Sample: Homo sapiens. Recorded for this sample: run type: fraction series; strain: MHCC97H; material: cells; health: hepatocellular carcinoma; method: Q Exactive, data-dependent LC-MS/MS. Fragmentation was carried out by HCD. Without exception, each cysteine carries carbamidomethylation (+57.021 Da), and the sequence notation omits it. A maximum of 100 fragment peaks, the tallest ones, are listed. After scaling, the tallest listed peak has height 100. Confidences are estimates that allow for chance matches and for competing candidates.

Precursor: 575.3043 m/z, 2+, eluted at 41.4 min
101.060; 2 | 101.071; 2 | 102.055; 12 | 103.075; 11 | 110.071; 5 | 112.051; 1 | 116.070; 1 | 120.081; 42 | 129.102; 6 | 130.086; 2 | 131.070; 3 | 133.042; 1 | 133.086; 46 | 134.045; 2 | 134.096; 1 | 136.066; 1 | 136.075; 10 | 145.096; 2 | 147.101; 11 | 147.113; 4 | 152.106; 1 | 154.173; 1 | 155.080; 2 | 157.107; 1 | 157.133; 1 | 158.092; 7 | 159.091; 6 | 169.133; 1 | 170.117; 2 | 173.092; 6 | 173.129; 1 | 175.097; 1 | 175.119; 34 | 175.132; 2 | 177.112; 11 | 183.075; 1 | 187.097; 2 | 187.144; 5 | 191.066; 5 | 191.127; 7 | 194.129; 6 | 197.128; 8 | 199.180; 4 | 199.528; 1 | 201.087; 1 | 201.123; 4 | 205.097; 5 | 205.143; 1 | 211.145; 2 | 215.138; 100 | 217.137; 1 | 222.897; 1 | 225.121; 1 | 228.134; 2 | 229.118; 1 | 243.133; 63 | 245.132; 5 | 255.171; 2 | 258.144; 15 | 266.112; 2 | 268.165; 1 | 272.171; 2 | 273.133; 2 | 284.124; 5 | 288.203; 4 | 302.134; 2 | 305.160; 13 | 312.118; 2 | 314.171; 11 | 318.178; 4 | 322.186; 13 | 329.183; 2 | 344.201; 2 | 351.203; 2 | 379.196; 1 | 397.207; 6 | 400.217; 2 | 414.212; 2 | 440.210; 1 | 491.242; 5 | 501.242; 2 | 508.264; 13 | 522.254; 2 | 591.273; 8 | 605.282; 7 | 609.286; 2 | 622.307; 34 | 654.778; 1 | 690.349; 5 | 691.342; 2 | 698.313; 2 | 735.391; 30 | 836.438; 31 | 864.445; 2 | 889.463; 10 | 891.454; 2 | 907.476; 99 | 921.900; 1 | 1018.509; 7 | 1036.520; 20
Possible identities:
1. LEATLNWFR (0.99)
Theoretical neutral mass: 1148.5978 Da
Error: -3.3 ppm
Cleavages seen: 8 of 8
Protein: Inorganic pyrophosphatase 2, mitochondrial (PPA2, Q9H2U2)
Position in protein: 231-239
Species: Homo sapiens
Precursor neutral mass: 1148.594 Da
Peak assignments: a2 (215.138); y7 (907.476); b2 (243.133); Imm-F (120.081); y4 (622.307); y1 (175.119); y6 (836.438); y5 (735.391); y8 (1036.520); y3 (508.264); y2 (322.186); y2-NH3 (305.160); Imm-E (102.055); b3 (314.171); y7-H2O (889.463); y4-NH3 (605.282); y8-H2O (1018.509); y1-NH3 (158.092); internal AT (173.092); b4-H2O (397.207); Imm-W (159.091); internal EAT-H2O (284.124); y3-NH3 (491.242); internal LN (228.134); internal AT-CO (145.096); internal TLN (329.183); internal EAT (302.134); internal ATLN (400.217); internal AT-H2O (155.080); internal LNW (414.212); internal EA (201.087); internal EA-H2O (183.075); y1-H2O (157.107); b2-H2O (225.121)